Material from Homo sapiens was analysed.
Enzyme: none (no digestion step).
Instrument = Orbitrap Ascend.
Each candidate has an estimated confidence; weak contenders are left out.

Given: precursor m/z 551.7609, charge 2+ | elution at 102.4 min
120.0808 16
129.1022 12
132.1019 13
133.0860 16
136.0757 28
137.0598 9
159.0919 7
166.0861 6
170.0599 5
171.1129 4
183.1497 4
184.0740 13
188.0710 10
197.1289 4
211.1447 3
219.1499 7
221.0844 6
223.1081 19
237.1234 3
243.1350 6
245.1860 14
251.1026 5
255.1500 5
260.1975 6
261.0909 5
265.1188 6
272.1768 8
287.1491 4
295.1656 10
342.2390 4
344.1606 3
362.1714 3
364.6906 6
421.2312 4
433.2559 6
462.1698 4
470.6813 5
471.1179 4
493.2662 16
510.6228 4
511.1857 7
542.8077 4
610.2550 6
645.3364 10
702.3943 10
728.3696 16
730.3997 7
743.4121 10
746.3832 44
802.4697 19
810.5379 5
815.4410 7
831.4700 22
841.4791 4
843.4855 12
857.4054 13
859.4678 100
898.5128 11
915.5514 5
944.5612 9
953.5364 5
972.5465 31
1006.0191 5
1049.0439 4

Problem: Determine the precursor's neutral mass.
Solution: Multiplying (m/z − 1.00728) by 2 gives a neutral mass of 1101.507 Da.

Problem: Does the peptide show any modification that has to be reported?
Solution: None to report.

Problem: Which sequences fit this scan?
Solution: SYMEVPTYL
Reliability: confident
Other contenders: none

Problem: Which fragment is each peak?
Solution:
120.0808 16 ?
129.1022 12 ?
132.1019 13 y1
133.0860 16 ?
136.0757 28 imm Y
137.0598 9 ?
159.0919 7 ?
166.0861 6 ?
170.0599 5 ?
171.1129 4 ?
183.1497 4 ?
184.0740 13 ?
188.0710 10 ?
197.1289 4 ?
211.1447 3 ?
219.1499 7 ?
221.0844 6 ?
223.1081 19 a2
237.1234 3 ?
243.1350 6 ?
245.1860 14 ?
251.1026 5 b2
255.1500 5 ?
260.1975 6 ?
261.0909 5 ?
265.1188 6 ?
272.1768 8 ?
287.1491 4 ?
295.1656 10 y2
342.2390 4 ?
344.1606 3 ?
362.1714 3 ?
364.6906 6 ?
421.2312 4 ?
433.2559 6 ?
462.1698 4 ?
470.6813 5 ?
471.1179 4 ?
493.2662 16 y4
510.6228 4 ?
511.1857 7 b4
542.8077 4 ?
610.2550 6 b5
645.3364 10 ?
702.3943 10 ?
728.3696 16 ?
730.3997 7 ?
743.4121 10 ?
746.3832 44 ?
802.4697 19 ?
810.5379 5 ?
815.4410 7 ?
831.4700 22 ?
841.4791 4 ?
843.4855 12 ?
857.4054 13 ?
859.4678 100 ?
898.5128 11 ?
915.5514 5 ?
944.5612 9 ?
953.5364 5 ?
972.5465 31 ?
1006.0191 5 ?
1049.0439 4 ?
Further peaks fit a co-eluting peptide: RYLPDTLLL [z=2] - y2 245.1860, b3 433.2559, b5 645.3364, b6 746.3832, b7 859.4678, b8 972.5465